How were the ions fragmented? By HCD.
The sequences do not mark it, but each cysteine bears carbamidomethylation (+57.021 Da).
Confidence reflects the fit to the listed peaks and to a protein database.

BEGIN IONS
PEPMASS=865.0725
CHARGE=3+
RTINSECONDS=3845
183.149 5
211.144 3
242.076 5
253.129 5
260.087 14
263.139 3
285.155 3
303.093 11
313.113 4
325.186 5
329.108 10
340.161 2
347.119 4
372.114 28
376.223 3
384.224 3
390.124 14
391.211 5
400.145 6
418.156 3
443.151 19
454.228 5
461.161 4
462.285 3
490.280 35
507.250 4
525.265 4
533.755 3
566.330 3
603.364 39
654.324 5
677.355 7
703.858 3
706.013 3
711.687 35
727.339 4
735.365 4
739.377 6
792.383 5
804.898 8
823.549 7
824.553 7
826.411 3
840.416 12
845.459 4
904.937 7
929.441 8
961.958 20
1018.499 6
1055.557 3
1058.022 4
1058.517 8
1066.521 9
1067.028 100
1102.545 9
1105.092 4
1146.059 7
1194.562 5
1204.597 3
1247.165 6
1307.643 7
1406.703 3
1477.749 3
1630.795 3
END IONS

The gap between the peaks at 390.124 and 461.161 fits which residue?
The two peaks differ by 71.037; this matches alanine (A), residue mass 71.037.

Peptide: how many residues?
25 residues long.

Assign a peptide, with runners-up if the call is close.
  (carb)-SGDSAPLNEAMAVLQHHDAVSGTSR [0.99]

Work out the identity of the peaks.
183.15 int PL-CO, 211.14 int PL, 242.08 int GDS-H2O, 260.09 int GDS, 303.09 b3, 325.19 int PLN, 372.11 b4-H2O, 390.12 b4, 443.15 b5-H2O, 454.23 int PLNE, 461.16 b5, 507.25 y5, 525.27 int PLNEA, 533.76 y10++, 654.32 y12++, 677.36 y7, 703.86 y13++, 739.38 y14++, 792.38 y8, 804.90 y15++, 840.42 y16++, 904.94 y17++, 929.44 y9, 961.96 y18++, 1018.50 y19++, 1058.02 y20-H2O++, 1058.52 y20-NH3++, 1067.03 y20++, 1102.55 y21++, 1146.06 y22++, 1194.56 y11, 1307.64 y12, 1406.70 y13, 1477.75 y14

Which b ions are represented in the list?
b3, b4 and b5.

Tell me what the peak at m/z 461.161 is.
The m/z 461.161 peak is b5, meaning the first 5 residues (SGDSA), charge 1+.